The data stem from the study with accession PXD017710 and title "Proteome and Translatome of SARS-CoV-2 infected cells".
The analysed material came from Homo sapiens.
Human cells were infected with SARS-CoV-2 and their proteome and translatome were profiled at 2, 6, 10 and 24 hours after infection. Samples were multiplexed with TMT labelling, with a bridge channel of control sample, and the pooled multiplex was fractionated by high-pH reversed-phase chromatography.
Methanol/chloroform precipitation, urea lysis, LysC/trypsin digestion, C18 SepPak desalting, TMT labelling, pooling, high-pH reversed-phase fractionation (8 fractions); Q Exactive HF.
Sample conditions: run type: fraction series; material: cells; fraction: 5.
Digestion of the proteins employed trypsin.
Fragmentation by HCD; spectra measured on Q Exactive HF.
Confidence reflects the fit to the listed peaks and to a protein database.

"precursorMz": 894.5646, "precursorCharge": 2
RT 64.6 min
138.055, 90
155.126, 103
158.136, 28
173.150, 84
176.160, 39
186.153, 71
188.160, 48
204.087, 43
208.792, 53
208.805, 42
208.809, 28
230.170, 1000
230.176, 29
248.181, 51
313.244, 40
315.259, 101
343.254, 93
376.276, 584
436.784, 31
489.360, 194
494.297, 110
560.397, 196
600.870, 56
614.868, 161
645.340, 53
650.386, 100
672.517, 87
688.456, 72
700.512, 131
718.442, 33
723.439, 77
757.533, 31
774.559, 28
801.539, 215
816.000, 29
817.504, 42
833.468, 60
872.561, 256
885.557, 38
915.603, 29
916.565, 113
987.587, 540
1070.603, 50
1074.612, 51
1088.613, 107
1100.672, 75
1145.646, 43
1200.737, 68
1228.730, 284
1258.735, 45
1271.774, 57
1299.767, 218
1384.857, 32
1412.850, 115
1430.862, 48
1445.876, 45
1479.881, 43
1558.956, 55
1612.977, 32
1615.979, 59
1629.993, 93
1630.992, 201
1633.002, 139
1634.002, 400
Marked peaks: [(376.276, "y1 +K(+229.16)"), (489.360, "y2 +I"), (560.397, "y3 +A"), (688.456, "y4 +Q"), (801.539, "y5 +L"), (916.565, "y6 +D"), (1088.613, "y8 +GD"), (1445.876, "y9 +K(+229.16)"), (723.439, "y9^2+"), (343.254, "b1 +(+229.16)-L"), (700.512, "b2 +K(+229.16)"), (757.533, "b3 +G"), (872.561, "b4 +D"), (987.587, "b5 +D"), (494.297, "b5^2+"), (1100.672, "b6 +L"), (1228.730, "b7 +Q"), (614.868, "b7^2+"), (1299.767, "b8 +A"), (650.386, "b8^2+"), (1412.850, "b9 +I"), (1070.603, "y8-H2O"), (315.259, "a1"), (672.517, "a2"), (1200.737, "a7"), (1271.774, "a8"), (1384.857, "a9"), (885.557, "precursor-H2O^2+"), (645.340, "internal-K(+229.16)GDD"), (230.170, "cleaved tag")]
Likeliest peptide: (+229.16)-LK(+229.16)GDDLQAIK(+229.16)
Reliability: secure
PTMs: a TMT 6/10/11-plex tag on the N-terminus, a TMT 6/10/11-plex tag on K2 and a TMT 6/10/11-plex tag on K10
Elemental formula: C72[13C]12H145N16[15N]3O22
Matched intensity: 70%
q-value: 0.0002
Order not fixed by the main ion series: none